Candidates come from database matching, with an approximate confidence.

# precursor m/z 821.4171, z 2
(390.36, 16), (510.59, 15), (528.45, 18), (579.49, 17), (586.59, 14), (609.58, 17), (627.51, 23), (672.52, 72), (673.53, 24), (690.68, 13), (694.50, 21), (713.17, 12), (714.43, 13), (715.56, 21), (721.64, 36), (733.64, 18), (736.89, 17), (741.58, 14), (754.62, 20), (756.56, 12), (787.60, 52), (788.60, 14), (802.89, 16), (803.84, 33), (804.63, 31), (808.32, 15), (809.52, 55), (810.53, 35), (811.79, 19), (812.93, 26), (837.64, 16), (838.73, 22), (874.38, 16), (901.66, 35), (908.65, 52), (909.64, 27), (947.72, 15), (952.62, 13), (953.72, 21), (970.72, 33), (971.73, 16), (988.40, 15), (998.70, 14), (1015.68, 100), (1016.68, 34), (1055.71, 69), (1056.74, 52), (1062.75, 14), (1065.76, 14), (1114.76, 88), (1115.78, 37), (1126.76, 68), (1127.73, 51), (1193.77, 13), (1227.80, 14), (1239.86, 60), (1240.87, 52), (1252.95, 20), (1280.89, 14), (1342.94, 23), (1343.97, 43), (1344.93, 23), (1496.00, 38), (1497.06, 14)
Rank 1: SIVDIVNNDPNAGWK
P(correct): 99%
Mods: none | Molecular formula: C72H112N20O24 | Precursor error: +2.3 ppm | Backbone bonds with an ion: 10 of 14 | Order taken from the database: S1-I2, P10-A12, G13-W14
Annotated peaks: y3 = 390.36 | b5-H2O = 510.59 | b5 = 528.45 | b6-H2O = 609.58 | b6 = 627.51 | y6 = 672.52 | y6 iso1 = 673.53 | y13^2+ = 721.64 | b7 = 741.58 | y7 = 787.60 | y7 iso1 = 788.60 | b8-H2O = 837.64 | b8-NH3 = 838.73 | y8 = 901.66 | b9-H2O = 952.62 | b9-NH3 = 953.72 | b9 = 970.72 | b9 iso1 = 971.73 | y9 = 1015.68 | y9 iso1 = 1016.68 | y10 = 1114.76 | y10 iso1 = 1115.78 | y11 = 1227.80 | b12 = 1252.95 | y12 = 1342.94 | b14 = 1496.00 | b14 iso1 = 1497.06

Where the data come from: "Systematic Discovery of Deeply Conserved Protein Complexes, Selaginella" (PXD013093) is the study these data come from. The sample comes from Selaginella moellendorffii. Sample conditions: run type: fraction series; material: green tissue; extract: native protein extract, size exclusion chromatography; fraction: SEC fraction 26. Protein cleavage by trypsin. Which instrument? Orbitrap Fusion Lumos. The fragment scans are low resolution (about ±0.5 m/z).